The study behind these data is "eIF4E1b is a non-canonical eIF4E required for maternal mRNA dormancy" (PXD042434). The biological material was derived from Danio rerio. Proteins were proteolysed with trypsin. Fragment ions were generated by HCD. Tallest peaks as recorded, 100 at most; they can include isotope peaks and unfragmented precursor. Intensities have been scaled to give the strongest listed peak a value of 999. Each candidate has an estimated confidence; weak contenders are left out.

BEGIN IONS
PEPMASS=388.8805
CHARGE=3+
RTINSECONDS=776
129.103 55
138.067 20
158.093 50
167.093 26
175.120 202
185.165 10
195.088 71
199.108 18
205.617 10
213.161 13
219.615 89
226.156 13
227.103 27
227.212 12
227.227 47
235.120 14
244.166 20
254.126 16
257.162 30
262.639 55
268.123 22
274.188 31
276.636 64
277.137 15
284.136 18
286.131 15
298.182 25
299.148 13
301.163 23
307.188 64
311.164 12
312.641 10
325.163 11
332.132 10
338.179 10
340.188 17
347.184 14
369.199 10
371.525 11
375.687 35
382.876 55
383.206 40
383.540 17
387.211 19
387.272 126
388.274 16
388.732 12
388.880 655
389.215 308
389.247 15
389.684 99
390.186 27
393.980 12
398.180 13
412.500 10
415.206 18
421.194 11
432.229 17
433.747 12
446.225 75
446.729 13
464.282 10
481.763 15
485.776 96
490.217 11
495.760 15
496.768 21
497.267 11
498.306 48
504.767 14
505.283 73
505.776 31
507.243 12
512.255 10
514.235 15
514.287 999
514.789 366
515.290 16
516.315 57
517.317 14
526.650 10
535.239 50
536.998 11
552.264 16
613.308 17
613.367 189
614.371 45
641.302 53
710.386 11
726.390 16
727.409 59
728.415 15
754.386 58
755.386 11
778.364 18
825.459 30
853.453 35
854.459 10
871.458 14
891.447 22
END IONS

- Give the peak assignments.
  175.120 y1 +R
274.188 y2 +V
387.272 y3 +L
516.315 y4 +E
613.367 y5 +P
307.188 y5^2
727.409 y6 +N
485.776 y8^2 +SR
514.287 y9^2 +G
195.088 b2 +HG
219.615 b4^2 +SR
552.264 b5 +N
276.636 b5^2
325.163 b6^2 +P
778.364 b7 +E
891.447 b8 +L
446.225 b8^2
495.760 b9^2 +V
158.093 y1-17
257.162 y2-17
498.306 y4-18
298.182 y5-18^2
710.386 y6-17
433.747 y7-17^2
505.283 y9-18^2
505.776 y9-17^2
421.194 b4-17
535.239 b5-17
268.123 b5-17^2
167.093 a2
254.126 a3
382.876 parent-18^3
388.880 parent^3
185.165 internal-LV-28
199.108 internal-PE-28
213.161 internal-LV
227.103 internal-PE
301.163 internal-GSR
340.188 internal-PEL
415.206 internal-GSRN
277.137 b5^2 isotope
388.274 y3 isotope
389.215 parent^3 isotope
446.729 b8^2 isotope
514.789 y9^2 isotope
515.290 y9^2 2nd isotope
517.317 y4 isotope
614.371 y5 isotope
728.415 y6 isotope

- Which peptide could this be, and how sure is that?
  HGSRNPELVR (0.99)

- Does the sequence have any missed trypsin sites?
  1 missed: after R4.

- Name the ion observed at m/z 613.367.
  m/z 613.367 is identified as y5, representing the last 5 residues (PELVR), charge 1+.

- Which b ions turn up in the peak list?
  b2, b4, b5, b6, b7, b8 and b9.